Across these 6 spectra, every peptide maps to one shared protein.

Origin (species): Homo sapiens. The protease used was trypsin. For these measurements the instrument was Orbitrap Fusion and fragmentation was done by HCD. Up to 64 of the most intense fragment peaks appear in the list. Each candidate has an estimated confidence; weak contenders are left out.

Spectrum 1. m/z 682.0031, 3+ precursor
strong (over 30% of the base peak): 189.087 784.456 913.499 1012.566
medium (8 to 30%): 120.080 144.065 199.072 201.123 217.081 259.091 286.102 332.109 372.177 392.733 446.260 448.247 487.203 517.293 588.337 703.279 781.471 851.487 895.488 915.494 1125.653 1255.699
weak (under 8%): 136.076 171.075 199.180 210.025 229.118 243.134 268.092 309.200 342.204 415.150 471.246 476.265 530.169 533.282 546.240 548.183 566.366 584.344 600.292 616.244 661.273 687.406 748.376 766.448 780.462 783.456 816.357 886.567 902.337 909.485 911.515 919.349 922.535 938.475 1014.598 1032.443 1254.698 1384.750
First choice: DTSEDIEELVEPVAAHGPK[Label:13C(6)15N(2)] - 99%
Peak assignments: [(784.456, "y8"), (913.499, "y9"), (189.087, "a2"), (1012.566, "y10"), (217.081, "b2"), (588.337, "y6"), (332.109, "internal SED"), (199.072, "b2-H2O"), (392.733, "y8^2+"), (487.203, "internal EDIE"), (372.177, "internal IEE"), (286.102, "b3-H2O"), (1125.653, "y11"), (201.123, "internal DI-CO"), (259.091, "internal EE"), (446.260, "y4"), (895.488, "y9-H2O"), (517.293, "y5"), (1255.699, "y12 M+1"), (448.247, "y9-H2O^2+"), (229.118, "internal DI"), (919.349, "b8"), (530.169, "b5-H2O"), (1254.698, "y12"), (243.134, "internal IE"), (476.265, "internal PVAAH"), (309.200, "y3"), (548.183, "b5"), (533.282, "internal PVAAHG"), (687.406, "y7"), (342.204, "internal ELV"), (1032.443, "b9"), (661.273, "b6"), (415.150, "b4-H2O"), (471.246, "internal EELV")]

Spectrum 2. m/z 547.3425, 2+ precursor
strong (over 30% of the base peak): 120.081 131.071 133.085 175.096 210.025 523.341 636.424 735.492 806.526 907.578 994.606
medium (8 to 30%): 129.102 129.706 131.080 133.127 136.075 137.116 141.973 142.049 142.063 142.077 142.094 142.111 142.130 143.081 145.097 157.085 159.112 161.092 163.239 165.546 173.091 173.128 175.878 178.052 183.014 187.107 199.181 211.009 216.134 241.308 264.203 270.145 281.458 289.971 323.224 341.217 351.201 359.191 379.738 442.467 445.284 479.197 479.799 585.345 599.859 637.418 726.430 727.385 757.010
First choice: VSTAVLSITAK[Label:2H(4)] - 99%
Peak assignments: [(636.424, "y6"), (735.492, "y7"), (994.606, "y10"), (907.578, "y9"), (523.341, "y5"), (806.526, "y8"), (159.112, "a2"), (323.224, "y3"), (445.284, "y9-H2O^2+"), (270.145, "b3-H2O"), (187.107, "b2"), (133.127, "y1-H2O"), (359.191, "b4")]

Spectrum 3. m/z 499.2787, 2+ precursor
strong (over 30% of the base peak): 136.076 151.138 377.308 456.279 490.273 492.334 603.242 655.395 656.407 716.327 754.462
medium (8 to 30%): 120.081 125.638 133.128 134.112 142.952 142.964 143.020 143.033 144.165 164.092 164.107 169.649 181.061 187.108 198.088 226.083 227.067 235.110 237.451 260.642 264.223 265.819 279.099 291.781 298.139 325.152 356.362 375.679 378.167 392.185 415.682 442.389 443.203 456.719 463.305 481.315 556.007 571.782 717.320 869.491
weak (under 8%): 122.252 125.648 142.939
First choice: QDVYDLLK[Label:2H(4)] - 99%
Peak assignments: [(655.395, "y5"), (603.242, "b5-H2O"), (136.076, "Y immonium"), (490.273, "p-H2O^2+"), (151.138, "y1"), (492.334, "y4"), (377.308, "y3"), (716.327, "b6-H2O"), (754.462, "y6"), (392.185, "internal YDL"), (264.223, "y2"), (133.128, "y1-H2O"), (869.491, "y7"), (227.067, "b2-NH3"), (134.112, "y1-NH3"), (279.099, "internal YD"), (378.167, "internal DVY"), (717.320, "b6-NH3"), (226.083, "b2-H2O"), (325.152, "b3-H2O")]

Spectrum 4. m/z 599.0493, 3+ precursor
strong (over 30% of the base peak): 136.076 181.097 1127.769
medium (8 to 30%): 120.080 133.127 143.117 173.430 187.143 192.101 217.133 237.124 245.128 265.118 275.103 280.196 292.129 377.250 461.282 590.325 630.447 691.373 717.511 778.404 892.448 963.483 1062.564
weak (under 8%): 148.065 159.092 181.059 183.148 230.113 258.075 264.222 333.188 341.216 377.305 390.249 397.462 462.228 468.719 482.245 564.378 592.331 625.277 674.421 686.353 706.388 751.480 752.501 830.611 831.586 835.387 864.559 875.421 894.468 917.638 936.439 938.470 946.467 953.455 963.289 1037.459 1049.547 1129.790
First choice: YQPFK[Label:2H(4)]PLSIGGIIILK[Label:2H(4)] - 99%
Peak assignments: [(136.076, "Y immonium"), (1127.769, "y11"), (133.127, "y1-H2O"), (292.129, "b2"), (717.511, "y7"), (630.447, "y12^2+"), (275.103, "b2-NH3"), (120.080, "F immonium"), (377.250, "internal PFK[Label:2H(4)]"), (752.501, "y14^2+"), (377.305, "y3"), (264.222, "y2"), (917.638, "y9"), (674.421, "internal PFK[Label:2H(4)]PLS"), (830.611, "y8"), (564.378, "y11^2+"), (341.216, "internal IGGI")]

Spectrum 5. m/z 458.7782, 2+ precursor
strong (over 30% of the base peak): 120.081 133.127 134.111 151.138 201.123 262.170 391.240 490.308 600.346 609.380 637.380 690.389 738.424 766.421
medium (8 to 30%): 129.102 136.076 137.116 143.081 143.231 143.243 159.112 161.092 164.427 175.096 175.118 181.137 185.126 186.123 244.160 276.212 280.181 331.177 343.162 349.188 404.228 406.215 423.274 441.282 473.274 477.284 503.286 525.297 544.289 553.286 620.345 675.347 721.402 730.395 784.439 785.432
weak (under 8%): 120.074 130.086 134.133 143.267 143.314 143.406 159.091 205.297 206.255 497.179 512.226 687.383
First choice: R[Label:13C(6)]LDVFEK[Label:2H(4)] - 99%
Peak assignments: [(490.308, "b4"), (637.380, "b5"), (391.240, "b3"), (766.421, "b6"), (120.081, "F immonium"), (738.424, "a6"), (151.138, "y1"), (609.380, "a5"), (133.127, "y1-H2O"), (134.111, "y1-NH3"), (262.170, "y2-H2O"), (620.345, "b5-NH3"), (280.181, "y2"), (276.212, "b2"), (134.133, "y1-H2O M+1")]

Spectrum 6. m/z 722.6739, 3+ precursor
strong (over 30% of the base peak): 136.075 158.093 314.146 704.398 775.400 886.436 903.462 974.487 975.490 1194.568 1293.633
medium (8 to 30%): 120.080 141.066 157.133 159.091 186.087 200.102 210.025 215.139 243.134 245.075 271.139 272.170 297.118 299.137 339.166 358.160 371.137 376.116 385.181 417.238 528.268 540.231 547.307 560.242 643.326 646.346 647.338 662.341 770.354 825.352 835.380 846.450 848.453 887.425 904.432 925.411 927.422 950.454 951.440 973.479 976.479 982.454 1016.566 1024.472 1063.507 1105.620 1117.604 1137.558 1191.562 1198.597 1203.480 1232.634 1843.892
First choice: NAQAIEDMVGYAQETQHEK[Label:2H(4)] - 99%
Peak assignments: [(1194.568, "y10"), (903.462, "y7"), (975.490, "y8 M+1"), (974.487, "y8"), (158.093, "a2"), (775.400, "y6"), (314.146, "b3"), (1293.633, "y11"), (136.075, "Y immonium"), (886.436, "y7-NH3"), (200.102, "internal AQ"), (385.181, "b4"), (186.087, "b2"), (646.346, "y5"), (243.134, "internal IE"), (1137.558, "y9"), (376.116, "internal EDM"), (215.139, "internal IE-CO"), (245.075, "internal ED"), (297.118, "b3-NH3"), (770.354, "y13^2+"), (528.268, "y4-NH3"), (982.454, "y17-NH3^2+"), (417.238, "y3"), (358.160, "internal IED"), (271.139, "internal AQA")]

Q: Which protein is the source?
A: 26S proteasome non-ATPase regulatory subunit 1 (PSMD1, Q99460).

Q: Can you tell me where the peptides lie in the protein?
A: RLDVFEK (159-165), QDVYDLLK (491-498), NAQAIEDMVGYAQETQHEK (525-543), VSTAVLSITAK (828-838), YQPFKPLSIGGIIILK (900-915), DTSEDIEELVEPVAAHGPK (916-934).

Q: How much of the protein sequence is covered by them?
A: 80 of 953 residues; coverage 8%.